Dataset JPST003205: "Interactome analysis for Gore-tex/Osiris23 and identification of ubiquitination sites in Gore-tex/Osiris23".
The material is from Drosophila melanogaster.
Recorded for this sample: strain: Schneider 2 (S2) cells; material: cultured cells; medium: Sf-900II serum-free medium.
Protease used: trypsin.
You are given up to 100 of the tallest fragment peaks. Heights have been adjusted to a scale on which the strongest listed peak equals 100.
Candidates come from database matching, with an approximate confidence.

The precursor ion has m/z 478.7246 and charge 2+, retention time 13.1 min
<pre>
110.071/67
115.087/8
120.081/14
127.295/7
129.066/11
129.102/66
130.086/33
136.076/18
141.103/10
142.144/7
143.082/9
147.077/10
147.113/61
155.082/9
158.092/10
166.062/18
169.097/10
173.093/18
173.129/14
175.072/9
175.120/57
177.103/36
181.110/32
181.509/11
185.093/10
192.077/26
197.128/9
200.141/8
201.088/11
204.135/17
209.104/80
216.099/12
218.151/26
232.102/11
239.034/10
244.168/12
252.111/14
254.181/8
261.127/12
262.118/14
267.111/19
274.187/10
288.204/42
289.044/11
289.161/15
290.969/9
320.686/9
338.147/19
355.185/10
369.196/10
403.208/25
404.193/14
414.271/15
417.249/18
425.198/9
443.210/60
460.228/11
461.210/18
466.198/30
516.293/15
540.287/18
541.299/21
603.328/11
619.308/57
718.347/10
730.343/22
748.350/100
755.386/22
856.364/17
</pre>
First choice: AHESDELR
Conf.: 0.99
Close rivals: -
Modifications: none
Chemical formula: C38H61N13O16
Monoisotopic mass: 955.4359 Da
Intensity explained: 38%
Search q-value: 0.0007
Protein: Ceramide transfer protein (cert, Q9Y128)
Species: Drosophila melanogaster
Observed mass: 955.435 Da
Stretches of unproven order: S4-D5
Identified fragments:
748.350: y6
209.104: b2
110.071: imm H
443.210: y7++
175.120: y1
619.308: y5
288.204: y2
181.110: a2
730.343: y6-H2O
338.147: b3
417.249: y3
158.092: y1-NH3